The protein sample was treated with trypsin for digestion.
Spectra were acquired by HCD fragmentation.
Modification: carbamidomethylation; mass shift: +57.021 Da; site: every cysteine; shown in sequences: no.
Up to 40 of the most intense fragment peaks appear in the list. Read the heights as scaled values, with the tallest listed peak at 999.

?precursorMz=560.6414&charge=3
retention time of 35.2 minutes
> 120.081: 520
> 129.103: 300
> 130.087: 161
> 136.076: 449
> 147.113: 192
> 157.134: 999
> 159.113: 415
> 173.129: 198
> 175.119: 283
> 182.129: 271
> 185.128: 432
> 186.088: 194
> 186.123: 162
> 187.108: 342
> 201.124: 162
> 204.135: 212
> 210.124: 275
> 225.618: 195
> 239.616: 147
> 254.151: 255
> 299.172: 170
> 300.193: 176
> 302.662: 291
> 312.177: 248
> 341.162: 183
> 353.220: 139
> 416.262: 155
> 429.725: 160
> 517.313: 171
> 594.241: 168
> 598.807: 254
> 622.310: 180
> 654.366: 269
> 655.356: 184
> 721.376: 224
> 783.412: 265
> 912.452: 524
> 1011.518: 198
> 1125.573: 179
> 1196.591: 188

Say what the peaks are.
a2: 157.134
y8: 912.452
b2: 185.128
SV-CO internal: 159.113
SV internal: 187.108
y1: 175.119
y6: 654.366
y7: 783.412
b3-H2O: 254.151
y11++: 598.807
LS-CO internal: 173.129
y9: 1011.518
AN internal: 186.088
y11: 1196.591
y12++: 655.356
y10: 1125.573
LSV internal: 300.193
y5: 517.313
LAN internal: 299.172
LS internal: 201.124
y4: 416.262
b4-H2O: 353.220

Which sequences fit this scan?
ALSVLANVEEHTGLAR [99%]

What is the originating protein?
Sorting nexin 2 (EmuJ_000828200, A0A068Y7D1), residues 208 to 223.

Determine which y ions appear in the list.
y1, y4, y5, y6, y7, y8, y9, y10, y11 and y12.